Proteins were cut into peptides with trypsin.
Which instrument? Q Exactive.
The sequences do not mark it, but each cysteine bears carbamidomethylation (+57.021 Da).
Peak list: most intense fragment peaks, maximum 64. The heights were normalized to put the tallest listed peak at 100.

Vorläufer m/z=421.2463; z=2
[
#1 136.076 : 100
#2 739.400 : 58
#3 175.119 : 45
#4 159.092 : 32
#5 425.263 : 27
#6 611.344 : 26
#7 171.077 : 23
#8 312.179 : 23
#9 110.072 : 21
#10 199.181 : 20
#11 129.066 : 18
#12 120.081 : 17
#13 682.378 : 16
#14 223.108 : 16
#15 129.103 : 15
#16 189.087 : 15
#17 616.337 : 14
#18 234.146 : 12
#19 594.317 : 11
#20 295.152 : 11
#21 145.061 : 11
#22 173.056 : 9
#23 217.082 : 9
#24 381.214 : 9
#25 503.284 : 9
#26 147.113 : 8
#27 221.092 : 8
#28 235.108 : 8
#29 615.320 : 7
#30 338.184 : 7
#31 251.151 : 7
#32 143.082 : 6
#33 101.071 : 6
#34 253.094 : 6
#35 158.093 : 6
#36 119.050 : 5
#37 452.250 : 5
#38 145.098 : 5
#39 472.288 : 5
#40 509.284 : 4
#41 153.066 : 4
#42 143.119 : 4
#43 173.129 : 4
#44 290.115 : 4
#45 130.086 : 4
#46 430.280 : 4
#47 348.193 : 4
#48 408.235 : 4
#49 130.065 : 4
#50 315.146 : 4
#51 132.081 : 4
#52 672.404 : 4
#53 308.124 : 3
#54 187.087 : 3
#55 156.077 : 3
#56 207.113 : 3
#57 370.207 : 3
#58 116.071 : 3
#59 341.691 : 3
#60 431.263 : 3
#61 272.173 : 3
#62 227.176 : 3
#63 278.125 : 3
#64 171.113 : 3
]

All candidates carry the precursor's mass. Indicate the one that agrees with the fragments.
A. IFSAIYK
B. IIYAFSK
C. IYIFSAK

B

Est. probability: 99%
Peak labels: 120.081 (imm F); 129.103 (y1-H2O); 130.086 (y1-NH3); 136.076 (imm Y); 147.113 (y1); 199.181 (a2); 227.176 (b2); 234.146 (y2); 348.193 (int(IYA)); 381.214 (y3); 452.250 (y4); 615.320 (y5)